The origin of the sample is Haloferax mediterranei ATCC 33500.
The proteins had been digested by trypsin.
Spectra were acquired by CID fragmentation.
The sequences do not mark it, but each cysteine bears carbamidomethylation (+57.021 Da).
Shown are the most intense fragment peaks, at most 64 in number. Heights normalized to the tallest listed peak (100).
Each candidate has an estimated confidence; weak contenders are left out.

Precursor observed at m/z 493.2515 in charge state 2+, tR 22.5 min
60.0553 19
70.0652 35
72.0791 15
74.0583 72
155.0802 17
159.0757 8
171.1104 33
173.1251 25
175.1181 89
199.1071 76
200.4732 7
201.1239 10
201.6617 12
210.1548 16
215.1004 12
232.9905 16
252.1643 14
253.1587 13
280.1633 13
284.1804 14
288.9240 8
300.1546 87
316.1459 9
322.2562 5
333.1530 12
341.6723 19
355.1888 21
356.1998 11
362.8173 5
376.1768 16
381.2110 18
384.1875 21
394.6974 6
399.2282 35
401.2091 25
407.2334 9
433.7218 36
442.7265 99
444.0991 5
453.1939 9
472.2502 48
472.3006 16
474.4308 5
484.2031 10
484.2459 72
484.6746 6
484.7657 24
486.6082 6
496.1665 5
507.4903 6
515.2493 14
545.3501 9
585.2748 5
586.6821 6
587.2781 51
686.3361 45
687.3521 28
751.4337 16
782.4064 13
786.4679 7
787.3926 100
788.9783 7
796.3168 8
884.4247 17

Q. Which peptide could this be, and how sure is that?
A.
1) TPTVDAPER (confidence 99%)

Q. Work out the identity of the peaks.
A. 787.3926 is y7, 442.7265 is y8^2, 175.1181 is y1, 300.1546 is b3, 199.1071 is b2, 484.2459 is parent-H2O^2, 587.2781 is y5, 472.2502 is y4, 433.7218 is y8-H2O^2, 70.0652 is immonium P, 171.1104 is a2, 401.2091 is y3, 384.1875 is y3-NH3, 381.2110 is b4-H2O, 72.0791 is immonium V, 215.1004 is int VD, 201.1239 is int TV

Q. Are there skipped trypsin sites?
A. Missed sites: 0.

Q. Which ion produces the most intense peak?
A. The signal at m/z 787.3926 corresponds to y7, namely the last 7 residues (TVDAPER), charge 1+.

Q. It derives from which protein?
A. Sulfatase (yidJ, I3R1T9), residues 317 to 325.